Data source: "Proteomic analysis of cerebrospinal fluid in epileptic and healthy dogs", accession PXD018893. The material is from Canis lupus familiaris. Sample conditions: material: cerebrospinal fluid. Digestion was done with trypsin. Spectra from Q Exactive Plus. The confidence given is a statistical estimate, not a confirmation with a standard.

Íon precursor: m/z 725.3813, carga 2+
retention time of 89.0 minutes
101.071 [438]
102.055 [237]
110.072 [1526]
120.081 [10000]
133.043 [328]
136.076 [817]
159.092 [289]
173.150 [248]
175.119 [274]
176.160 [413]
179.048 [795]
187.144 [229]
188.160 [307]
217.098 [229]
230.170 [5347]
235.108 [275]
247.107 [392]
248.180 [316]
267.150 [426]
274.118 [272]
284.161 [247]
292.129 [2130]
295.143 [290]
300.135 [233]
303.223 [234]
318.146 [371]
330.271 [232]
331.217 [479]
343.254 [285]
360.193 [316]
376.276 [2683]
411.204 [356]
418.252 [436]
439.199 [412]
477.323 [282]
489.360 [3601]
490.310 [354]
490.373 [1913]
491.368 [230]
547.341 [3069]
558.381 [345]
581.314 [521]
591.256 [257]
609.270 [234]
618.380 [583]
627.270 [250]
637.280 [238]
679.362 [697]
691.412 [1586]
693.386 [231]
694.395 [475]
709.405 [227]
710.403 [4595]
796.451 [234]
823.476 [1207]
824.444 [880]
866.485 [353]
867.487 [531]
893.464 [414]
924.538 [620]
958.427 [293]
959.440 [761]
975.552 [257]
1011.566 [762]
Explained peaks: 376.276 is y1+ | 547.341 is y3+ | 710.403 is y4+ | 823.476 is y5+ | 924.538 is y6+ | 1011.566 is y7+ | 292.129 is b3+ | 439.199 is b4+ | 627.270 is b6+ | 693.386 is y4-NH3+ | 274.118 is b3-H2O+ | 609.270 is b6-H2O+ | 411.204 is a4+ | 217.098 is int. FS-H2O | 235.108 is int. FS | 267.150 is int. FF-CO | 295.143 is int. FF | 120.081 is Imm-F | 136.076 is Imm-Y | 230.170 is cleaved tag
Suggested sequence: SGFFSTIYGNK(+229.16) (0.99)
Modified residues: a TMT 6/10/11-plex tag on K11; Monoisotopic mass: 1448.7503 Da; Precursor error: -1.5 ppm; Intensity explained: 59%; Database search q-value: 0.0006; From protein: Complement factor H (CFH, A0A8C0S2A6); Position in protein: 296-306; Observed mass: 1448.748 Da